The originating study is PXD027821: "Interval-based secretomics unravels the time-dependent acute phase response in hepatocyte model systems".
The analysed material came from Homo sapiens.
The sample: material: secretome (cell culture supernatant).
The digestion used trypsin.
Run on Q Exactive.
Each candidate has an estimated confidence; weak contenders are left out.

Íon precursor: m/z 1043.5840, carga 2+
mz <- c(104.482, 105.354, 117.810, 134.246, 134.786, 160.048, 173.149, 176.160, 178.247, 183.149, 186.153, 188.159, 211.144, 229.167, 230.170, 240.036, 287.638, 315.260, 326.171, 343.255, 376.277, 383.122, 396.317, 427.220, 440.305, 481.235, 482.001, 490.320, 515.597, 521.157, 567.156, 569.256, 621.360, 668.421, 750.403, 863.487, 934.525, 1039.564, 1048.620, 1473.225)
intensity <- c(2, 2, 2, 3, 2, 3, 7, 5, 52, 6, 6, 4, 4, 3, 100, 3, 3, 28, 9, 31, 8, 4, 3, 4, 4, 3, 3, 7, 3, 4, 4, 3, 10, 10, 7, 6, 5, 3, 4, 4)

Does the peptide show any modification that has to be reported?
Yes, the peptide has a TMT 6/10/11-plex tag on the N-terminus and a TMT 6/10/11-plex tag on K14.

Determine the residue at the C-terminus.
K = lysine.

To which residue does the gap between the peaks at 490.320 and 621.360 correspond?
The gap amounts to 131.040; the matching residue is methionine (M) at residue mass 131.040.

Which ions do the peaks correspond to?
376.277 -> y1; 490.320 -> y2; 621.360 -> y3; 750.403 -> y4; 863.487 -> y5; 934.525 -> y6; 343.255 -> b1; 440.305 -> b2; 668.421 -> b4; 1039.564 -> b7; 315.260 -> a1; 326.171 -> int(PID); 569.256 -> int(PIDEN); 230.170 -> whole tag

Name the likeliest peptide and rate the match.
[+229.1629]-LPIDENQLALEMNK[+229.1629]
Probability: 0.99

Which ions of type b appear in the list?
b1, b2, b4 and b7.

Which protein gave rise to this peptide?
Neprilysin (MME, P08473), residues 262 to 275.

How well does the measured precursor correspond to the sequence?
The calculated value is m/z 1043.5846, and the resulting error is -0.5 ppm.